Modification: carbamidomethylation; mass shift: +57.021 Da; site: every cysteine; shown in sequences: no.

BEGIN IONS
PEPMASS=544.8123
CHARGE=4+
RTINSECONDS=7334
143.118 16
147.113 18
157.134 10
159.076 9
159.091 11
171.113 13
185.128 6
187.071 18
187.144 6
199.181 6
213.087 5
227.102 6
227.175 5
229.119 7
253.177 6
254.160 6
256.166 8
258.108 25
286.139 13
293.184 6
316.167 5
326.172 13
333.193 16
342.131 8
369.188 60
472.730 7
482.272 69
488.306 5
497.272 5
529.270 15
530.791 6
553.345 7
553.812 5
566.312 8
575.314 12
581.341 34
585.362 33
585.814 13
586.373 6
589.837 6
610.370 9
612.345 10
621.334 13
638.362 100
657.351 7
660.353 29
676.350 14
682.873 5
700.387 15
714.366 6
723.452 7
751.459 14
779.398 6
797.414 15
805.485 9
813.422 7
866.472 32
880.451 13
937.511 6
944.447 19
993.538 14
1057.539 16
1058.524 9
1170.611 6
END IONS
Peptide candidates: {"VKVN(deam)GDHLITALTIDPEVLK": 0.55}
Observed mass: 2175.220 Da
Fragment ions:
147.113,y1
488.306,y4
585.362,y5
293.184,y5++
700.387,y6
575.314,b11++
530.791,b10-H2O++
566.312,b11-H2O++

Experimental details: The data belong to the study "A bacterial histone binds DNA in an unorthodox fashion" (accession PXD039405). The sample: organism: Bdellovibrio bacteriovorus; material: cells; extract: whole cell extract; method: Q Exactive, HCD, 120 min gradient. The protease used was trypsin. The fragmentation method was HCD.